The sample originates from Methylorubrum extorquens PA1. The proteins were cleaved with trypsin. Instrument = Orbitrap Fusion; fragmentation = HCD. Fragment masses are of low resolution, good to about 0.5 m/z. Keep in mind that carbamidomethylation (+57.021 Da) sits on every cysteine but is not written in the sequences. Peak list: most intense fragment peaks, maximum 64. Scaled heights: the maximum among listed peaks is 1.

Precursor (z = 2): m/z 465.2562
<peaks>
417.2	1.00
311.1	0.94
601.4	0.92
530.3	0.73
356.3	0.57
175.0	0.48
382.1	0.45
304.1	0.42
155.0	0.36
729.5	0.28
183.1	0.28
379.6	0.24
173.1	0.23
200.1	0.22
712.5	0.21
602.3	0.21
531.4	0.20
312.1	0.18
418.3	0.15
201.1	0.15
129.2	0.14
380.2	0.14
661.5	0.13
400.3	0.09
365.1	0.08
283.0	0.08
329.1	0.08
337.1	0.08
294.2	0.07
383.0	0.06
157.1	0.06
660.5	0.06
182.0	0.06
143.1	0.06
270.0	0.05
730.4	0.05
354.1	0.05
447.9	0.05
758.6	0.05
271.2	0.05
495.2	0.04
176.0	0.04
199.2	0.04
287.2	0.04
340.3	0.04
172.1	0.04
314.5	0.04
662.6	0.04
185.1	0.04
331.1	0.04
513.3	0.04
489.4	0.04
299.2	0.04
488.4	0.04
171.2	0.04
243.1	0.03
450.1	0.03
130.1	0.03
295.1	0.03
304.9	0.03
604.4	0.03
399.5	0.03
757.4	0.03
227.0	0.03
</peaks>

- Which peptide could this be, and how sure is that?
  - EAQALLER (almost certain)

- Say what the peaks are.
  417.2 y3
311.1 b3-H2O
601.4 y5
530.3 y4
175.0 y1
382.1 b4-H2O
304.1 y2
729.5 y6
183.1 b2-H2O
173.1 a2
602.3 y5 13C
531.4 y4 13C
418.3 y3 13C
400.3 b4
365.1 y6^2
329.1 b3
383.0 b4-H2O 13C
157.1 y1-H2O
730.4 y6 13C
495.2 b5-H2O
287.2 y2-NH3

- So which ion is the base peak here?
  m/z 417.2: y3, the last 3 residues (LER), charge 1+.

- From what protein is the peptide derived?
  Putative Isochorismatase hydrolase (TK0001_1673, A0A2N9ALQ6), residues 50 to 57; the same sequence is also encoded elsewhere (other genes: 2).